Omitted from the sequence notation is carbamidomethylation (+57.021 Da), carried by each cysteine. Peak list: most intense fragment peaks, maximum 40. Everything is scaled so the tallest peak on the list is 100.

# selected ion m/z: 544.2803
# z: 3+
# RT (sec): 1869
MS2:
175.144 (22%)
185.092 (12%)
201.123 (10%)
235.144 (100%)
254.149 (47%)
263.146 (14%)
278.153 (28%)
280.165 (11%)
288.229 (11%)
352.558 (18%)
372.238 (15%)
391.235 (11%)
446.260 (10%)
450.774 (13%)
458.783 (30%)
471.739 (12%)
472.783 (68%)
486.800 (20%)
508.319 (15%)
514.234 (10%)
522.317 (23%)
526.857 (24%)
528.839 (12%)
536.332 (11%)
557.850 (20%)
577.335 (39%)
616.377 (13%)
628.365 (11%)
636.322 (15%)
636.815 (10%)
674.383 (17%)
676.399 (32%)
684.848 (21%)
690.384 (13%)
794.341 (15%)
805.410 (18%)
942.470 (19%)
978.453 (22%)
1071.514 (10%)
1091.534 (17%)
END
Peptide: YVPSLEHN(deam)DIALMK [0.90]
Chemical formula: C73H115N17O23S
Precursor mass error: +7.2 ppm
Explained intensity: 30%
Backbone bonds with an ion: 8 of 13
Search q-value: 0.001
Precursor neutral mass: 1629.819 Da
Order taken from the database: Y1-V2, S4-L5, D9-A11, M13-K14
Interpreted peaks:
ion	m/z
a2	235.144
y2	278.153
y3	391.235
y8^2	471.739
y11^2	636.322
y12^2	684.848
y6	690.384
y7	805.410
y8	942.470
y9	1071.514

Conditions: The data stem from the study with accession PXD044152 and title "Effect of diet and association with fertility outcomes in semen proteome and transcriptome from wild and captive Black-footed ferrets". In terms of species, the sample is from Mustela nigripes. Sample conditions: material: semen (pooled by diet group); method: C18 nanoLC 60 min, Orbitrap Exploris 480, data-dependent acquisition. The digestion used trypsin.